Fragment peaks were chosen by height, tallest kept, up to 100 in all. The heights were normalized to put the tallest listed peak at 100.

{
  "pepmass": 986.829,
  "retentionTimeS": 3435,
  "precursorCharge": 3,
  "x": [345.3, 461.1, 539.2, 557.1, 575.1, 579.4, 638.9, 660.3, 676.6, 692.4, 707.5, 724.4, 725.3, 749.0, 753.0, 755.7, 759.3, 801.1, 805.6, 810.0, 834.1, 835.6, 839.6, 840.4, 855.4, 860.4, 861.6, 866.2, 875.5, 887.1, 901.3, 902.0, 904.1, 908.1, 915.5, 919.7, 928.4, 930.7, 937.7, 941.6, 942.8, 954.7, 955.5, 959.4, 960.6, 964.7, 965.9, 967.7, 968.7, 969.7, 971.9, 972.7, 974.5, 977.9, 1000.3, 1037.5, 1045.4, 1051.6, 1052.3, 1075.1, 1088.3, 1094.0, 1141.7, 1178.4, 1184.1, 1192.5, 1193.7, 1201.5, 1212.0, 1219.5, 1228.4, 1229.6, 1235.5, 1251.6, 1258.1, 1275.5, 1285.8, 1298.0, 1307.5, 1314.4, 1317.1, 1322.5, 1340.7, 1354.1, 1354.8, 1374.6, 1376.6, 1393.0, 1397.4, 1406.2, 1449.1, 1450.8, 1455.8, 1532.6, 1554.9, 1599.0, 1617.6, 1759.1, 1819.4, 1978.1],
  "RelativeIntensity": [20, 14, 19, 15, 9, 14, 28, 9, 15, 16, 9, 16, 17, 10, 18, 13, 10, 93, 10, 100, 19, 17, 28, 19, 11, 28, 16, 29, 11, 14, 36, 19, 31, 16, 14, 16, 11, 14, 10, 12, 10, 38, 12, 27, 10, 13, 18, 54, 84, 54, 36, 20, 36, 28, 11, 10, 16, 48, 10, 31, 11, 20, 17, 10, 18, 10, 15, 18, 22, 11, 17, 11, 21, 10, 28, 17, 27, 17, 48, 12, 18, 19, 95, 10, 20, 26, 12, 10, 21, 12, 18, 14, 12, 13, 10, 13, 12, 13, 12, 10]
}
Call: GAIESVNTNNVQIPYLTM[+15.9949]TGSPYFGLR (confidence 0.90)
Modifications: oxidation on M18
Explained intensity: 28%
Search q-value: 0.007
Measured neutral mass: 2957.465 Da
Labelled peaks: 345.3 is y3; 839.6 is y7; 810.0 is y14(2+); 930.7 is y16(2+); 1037.5 is y18(2+); 1094.0 is y19(2+); 1201.5 is y21(2+); 557.1 is b6; 1000.3 is b10; 1340.7 is b13; 801.1 is b15(2+); 908.1 is b17(2+); 1307.5 is b24(2+); 1393.0 is b26(2+); 539.2 is b6-H2O; 1051.6 is b20-H2O(2+); 840.4 is y7 iso1

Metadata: The biological material was derived from Verticillium longisporum. The digestion used trypsin. MS2 spectra: CID, acquired on LTQ Orbitrap Velos. The fragment scans are low resolution (about ±0.5 m/z).